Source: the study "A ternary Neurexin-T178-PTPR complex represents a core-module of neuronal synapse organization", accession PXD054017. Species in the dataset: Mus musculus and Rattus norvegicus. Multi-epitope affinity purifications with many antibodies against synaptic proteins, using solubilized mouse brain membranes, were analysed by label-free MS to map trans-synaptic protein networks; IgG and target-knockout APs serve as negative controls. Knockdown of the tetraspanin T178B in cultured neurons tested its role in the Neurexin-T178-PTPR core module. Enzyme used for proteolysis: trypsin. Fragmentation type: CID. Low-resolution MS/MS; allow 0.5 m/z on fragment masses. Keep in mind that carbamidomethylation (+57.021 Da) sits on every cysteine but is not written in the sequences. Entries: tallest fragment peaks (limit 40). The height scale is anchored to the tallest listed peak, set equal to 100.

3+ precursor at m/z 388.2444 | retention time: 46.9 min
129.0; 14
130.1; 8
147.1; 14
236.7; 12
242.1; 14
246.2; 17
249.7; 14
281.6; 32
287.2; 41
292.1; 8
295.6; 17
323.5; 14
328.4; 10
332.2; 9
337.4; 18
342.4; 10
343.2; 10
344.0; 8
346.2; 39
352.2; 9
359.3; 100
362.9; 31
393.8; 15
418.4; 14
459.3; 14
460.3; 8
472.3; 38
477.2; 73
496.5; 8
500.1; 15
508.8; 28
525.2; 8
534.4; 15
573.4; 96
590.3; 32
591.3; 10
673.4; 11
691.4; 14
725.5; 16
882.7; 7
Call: KYQGLTILVK
Assignment confidence: 0.99
Precursor error: -0.7 ppm | Share of listed intensity explained: 71% | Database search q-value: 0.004 | Neutral mass: 1161.711 Da | Cleavage: one end was not made by the enzyme | Stretches of unproven order: K1-Y2, Q3-G4
Annotation: 129.0 [y1-H2O], 147.1 [y1], 236.7 [y4 2+], 246.2 [y2], 287.2 [y5 2+], 292.1 [b2], 295.6 [b5 2+], 337.4 [b6-H2O 2+], 346.2 [b6 2+], 359.3 [y3], 393.8 [b7-H2O 2+], 459.3 [b4-H2O or b8 2+], 472.3 [y4], 477.2 [b4], 508.8 [b9 2+ or y9-H2O 2+], 573.4 [y5], 590.3 [b5], 591.3 [b5 isotope], 691.4 [b6], 725.5 [y7-H2O]